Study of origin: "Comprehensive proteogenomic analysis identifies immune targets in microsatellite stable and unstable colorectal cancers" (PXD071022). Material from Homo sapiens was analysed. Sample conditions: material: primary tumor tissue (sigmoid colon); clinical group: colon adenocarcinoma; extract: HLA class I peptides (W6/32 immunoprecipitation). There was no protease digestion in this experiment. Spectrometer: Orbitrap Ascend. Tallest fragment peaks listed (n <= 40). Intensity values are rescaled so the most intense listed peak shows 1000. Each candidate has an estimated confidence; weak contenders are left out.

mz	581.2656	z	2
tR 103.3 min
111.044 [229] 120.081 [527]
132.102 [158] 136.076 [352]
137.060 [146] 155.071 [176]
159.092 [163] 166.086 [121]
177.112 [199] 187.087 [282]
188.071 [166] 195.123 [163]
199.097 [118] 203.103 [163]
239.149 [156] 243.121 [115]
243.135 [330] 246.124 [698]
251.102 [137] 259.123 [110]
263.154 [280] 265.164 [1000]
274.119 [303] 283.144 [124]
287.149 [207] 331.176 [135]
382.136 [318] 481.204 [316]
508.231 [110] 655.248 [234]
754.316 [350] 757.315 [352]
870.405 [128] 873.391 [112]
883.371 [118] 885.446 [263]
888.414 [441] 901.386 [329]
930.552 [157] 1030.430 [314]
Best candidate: SWDEHVFEL
ID confidence: near certain, 99%
Other candidates: nothing close
Formula: C54H72N12O17 | Explained intensity: 48% | Bonds covered: 5 of 8 | Source protein: Dual E2 ubiquitin-conjugating enzyme/E3 ubiquitin-protein ligase BIRC6 (BIRC6, Q9NR09) | Order taken from the database: S1-W2, D3-H5
Fragment assignments:
- 246.12: a2
- 120.08: imm. F
- 888.41: y7
- 754.32: b6
- 243.14: y2-H2O
- 901.39: b7
- 382.14: internal-DEH
- 481.20: internal-DEHV
- 1030.43: b8
- 274.12: b2
- 655.25: b5
- 159.09: imm. W
- 132.10: y1
- 870.41: y7-H2O
- 883.37: b7-H2O
- 873.39: a7